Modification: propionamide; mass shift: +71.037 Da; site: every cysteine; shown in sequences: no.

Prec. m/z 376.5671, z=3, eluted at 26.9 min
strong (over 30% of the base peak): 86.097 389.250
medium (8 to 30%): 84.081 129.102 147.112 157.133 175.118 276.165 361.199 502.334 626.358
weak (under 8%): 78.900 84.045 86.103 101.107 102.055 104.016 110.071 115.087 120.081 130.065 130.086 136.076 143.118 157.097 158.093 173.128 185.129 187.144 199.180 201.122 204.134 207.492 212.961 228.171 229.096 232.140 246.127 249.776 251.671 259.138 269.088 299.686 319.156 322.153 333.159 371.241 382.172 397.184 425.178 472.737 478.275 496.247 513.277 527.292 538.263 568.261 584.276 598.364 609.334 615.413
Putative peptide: VKGNGGLILTR
Reliability: 98%
Mods: none
Cleavages seen: 6 of 10
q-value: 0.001
Organism: Bos taurus
Residues whose order the peaks leave open: V1-K2, G3-G6
Identified fragments: 84.08 -> immonium K-NH3; 86.10 -> immonium L/I; 101.11 -> immonium K; 158.09 -> y1-NH3; 175.12 -> y1; 228.17 -> b2; 251.67 -> y4++; 259.14 -> y2-NH3; 276.17 -> y2; 371.24 -> y3-H2O; 389.25 -> y3; 496.25 -> b6-NH3; 502.33 -> y4; 513.28 -> b6; 598.36 -> a7; 609.33 -> b7-NH3; 615.41 -> y5; 626.36 -> b7

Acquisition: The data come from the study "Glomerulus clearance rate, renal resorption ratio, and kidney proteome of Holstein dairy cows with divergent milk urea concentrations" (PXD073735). The material is from Bos taurus. Sample conditions: strain: German Holstein; material: kidney cortex and medulla; medium: total mixed ration, 15% crude protein. The peptides come from proteins digested with trypsin. MS used: Q Exactive HF.